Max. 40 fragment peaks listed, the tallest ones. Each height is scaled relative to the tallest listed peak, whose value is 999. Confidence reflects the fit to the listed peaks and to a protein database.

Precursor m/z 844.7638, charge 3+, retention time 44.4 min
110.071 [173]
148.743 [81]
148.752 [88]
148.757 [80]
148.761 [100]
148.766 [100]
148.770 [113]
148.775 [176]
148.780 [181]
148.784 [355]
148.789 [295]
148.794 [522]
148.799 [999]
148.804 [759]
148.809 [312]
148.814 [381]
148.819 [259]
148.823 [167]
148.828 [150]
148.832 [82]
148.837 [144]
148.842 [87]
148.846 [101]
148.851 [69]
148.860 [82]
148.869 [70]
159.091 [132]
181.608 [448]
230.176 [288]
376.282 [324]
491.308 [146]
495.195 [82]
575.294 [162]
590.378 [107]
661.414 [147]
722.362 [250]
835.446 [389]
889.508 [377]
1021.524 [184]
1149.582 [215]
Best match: (tmt)-ESEFLWQHNQDPMAVDK(tmt), probability 0.99
Molecular formula: C107[13C]8H172N26[15N]2O34S; Theoretical neutral mass: 2531.2521 Da; Measured neutral mass: 2531.270 Da; Peptide ends: one end was not made by the enzyme; Residues whose order the peaks leave open: E1-E3, H8-D11, P12-M13
Peaks accounted for: 376.282 (y1), 491.308 (y2), 590.378 (y3), 661.414 (y4), 889.508 (y6), 575.294 (b3), 722.362 (b4), 835.446 (b5), 1021.524 (b6), 1149.582 (b7), 110.071 (H immonium), 159.091 (W immonium)

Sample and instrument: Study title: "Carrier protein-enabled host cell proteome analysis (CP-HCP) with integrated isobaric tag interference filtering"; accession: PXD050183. Biological source: Escherichia coli. Sample conditions: strain: DH5-alpha; material: cell lysate digest; medium: LB broth. Proteins were proteolysed with trypsin. These are HCD spectra acquired on Orbitrap Fusion.